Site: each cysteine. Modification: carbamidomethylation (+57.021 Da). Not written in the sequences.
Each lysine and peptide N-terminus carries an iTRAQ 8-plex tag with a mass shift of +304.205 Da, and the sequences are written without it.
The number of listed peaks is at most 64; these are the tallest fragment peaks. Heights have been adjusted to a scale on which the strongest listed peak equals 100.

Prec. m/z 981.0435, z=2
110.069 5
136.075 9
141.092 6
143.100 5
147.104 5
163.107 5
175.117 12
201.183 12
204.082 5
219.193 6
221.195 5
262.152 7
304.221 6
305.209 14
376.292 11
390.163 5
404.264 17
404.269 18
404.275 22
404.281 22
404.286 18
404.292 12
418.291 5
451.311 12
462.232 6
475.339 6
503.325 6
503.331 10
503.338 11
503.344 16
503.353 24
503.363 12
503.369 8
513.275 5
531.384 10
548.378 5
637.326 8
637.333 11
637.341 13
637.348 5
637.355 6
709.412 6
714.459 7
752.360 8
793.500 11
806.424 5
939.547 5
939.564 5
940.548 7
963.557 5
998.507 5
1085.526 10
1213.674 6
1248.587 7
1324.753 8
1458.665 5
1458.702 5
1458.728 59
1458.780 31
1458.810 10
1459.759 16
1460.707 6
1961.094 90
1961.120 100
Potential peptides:
  VVPLYSFVDYAIDR (firm, 99%)
Modified residues: only the fixed ones
Chemical formula: C86[13C]7H141N20[15N]O25
Calculated mass: 1960.0613 Da
Error: +5.7 ppm
Share of listed intensity explained: 22%
Cleavages seen: 8 of 13
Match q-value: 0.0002
Peak identities: 136.075 Y immonium, 175.117 y1, 376.292 a1, 404.281 b1, 503.353 b2, 637.333 y5, 752.360 y6, 998.507 y8, 1085.526 y9, 1248.587 y10, 1324.753 b9, 1458.728 y12

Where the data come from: Organism: Arachis hypogaea. Sample details: run type: fraction series; material: shell; extract: high-pH reversed-phase peptide fraction; itraq channels: mixed treatment conditions. Proteolysis was carried out with trypsin. Instrument: TripleTOF 5600.